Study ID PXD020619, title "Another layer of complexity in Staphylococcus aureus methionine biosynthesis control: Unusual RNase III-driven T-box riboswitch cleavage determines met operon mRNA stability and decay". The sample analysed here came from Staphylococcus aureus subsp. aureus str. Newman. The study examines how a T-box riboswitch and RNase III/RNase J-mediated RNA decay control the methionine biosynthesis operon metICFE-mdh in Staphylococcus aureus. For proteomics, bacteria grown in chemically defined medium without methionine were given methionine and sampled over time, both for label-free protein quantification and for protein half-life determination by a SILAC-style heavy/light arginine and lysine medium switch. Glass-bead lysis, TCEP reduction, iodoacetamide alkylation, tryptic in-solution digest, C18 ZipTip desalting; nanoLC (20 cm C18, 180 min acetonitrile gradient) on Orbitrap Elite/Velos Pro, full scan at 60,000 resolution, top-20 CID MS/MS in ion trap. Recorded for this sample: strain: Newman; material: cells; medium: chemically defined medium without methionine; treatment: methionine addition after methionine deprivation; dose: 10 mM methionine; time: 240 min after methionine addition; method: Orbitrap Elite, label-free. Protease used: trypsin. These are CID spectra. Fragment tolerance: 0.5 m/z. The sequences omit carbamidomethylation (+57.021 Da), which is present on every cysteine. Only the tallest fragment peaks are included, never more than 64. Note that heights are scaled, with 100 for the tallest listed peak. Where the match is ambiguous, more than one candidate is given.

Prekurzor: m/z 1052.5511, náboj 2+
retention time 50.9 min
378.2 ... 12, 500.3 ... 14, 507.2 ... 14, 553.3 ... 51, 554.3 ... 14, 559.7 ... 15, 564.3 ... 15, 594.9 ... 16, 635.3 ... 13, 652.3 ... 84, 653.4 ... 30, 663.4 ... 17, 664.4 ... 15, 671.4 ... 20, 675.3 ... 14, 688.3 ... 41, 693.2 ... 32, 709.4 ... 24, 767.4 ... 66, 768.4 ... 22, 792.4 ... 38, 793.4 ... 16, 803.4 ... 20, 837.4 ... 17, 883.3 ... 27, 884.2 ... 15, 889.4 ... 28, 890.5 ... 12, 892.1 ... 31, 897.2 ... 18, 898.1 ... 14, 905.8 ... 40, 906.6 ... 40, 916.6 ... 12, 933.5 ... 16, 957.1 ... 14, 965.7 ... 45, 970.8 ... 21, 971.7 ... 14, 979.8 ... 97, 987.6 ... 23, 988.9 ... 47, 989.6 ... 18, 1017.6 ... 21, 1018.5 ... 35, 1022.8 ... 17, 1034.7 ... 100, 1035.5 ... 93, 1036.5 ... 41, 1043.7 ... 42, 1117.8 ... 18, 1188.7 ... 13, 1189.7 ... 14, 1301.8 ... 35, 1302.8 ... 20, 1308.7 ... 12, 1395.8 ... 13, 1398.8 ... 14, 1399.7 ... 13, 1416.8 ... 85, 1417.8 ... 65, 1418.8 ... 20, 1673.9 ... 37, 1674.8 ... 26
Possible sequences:
  RPVLNESHLAAIDQEHFK (confidence 0.50)
  RPVLNESHIAAIDQEHFK (confidence 0.50)
The I/L forms fit the peaks equally well.
Observed mass: 2103.088 Da
What each peak is under the best match:
378.2 ... 12 = unassigned, 500.3 ... 14 = unassigned, 507.2 ... 14 = unassigned, 553.3 ... 51 = unassigned, 554.3 ... 14 = unassigned, 559.7 ... 15 = unassigned, 564.3 ... 15 = unassigned, 594.9 ... 16 = b_11^2, 635.3 ... 13 = unassigned, 652.3 ... 84 = unassigned, 653.4 ... 30 = unassigned, 663.4 ... 17 = unassigned, 664.4 ... 15 = unassigned, 671.4 ... 20 = y_5-17, 675.3 ... 14 = unassigned, 688.3 ... 41 = y_5, 693.2 ... 32 = unassigned, 709.4 ... 24 = b_6, 767.4 ... 66 = unassigned, 768.4 ... 22 = unassigned, 792.4 ... 38 = unassigned, 793.4 ... 16 = unassigned, 803.4 ... 20 = y_6, 837.4 ... 17 = unassigned, 883.3 ... 27 = unassigned, 884.2 ... 15 = unassigned, 889.4 ... 28 = unassigned, 890.5 ... 12 = unassigned, 892.1 ... 31 = unassigned, 897.2 ... 18 = unassigned, 898.1 ... 14 = unassigned, 905.8 ... 40 = unassigned, 906.6 ... 40 = unassigned, 916.6 ... 12 = y_7 or b_8-17, 933.5 ... 16 = b_8, 957.1 ... 14 = unassigned, 965.7 ... 45 = unassigned, 970.8 ... 21 = unassigned, 971.7 ... 14 = unassigned, 979.8 ... 97 = b_17^2, 987.6 ... 23 = y_8, 988.9 ... 47 = unassigned, 989.6 ... 18 = unassigned, 1017.6 ... 21 = unassigned, 1018.5 ... 35 = unassigned, 1022.8 ... 17 = unassigned, 1034.7 ... 100 = unassigned, 1035.5 ... 93 = unassigned, 1036.5 ... 41 = unassigned, 1043.7 ... 42 = precursor-18^2, 1117.8 ... 18 = b_10, 1188.7 ... 13 = b_11, 1189.7 ... 14 = unassigned, 1301.8 ... 35 = b_12, 1302.8 ... 20 = b_12+i, 1308.7 ... 12 = y_11, 1395.8 ... 13 = y_12, 1398.8 ... 14 = b_13-18, 1399.7 ... 13 = b_13-18+i, 1416.8 ... 85 = b_13, 1417.8 ... 65 = b_13+i, 1418.8 ... 20 = unassigned, 1673.9 ... 37 = b_15, 1674.8 ... 26 = b_15+i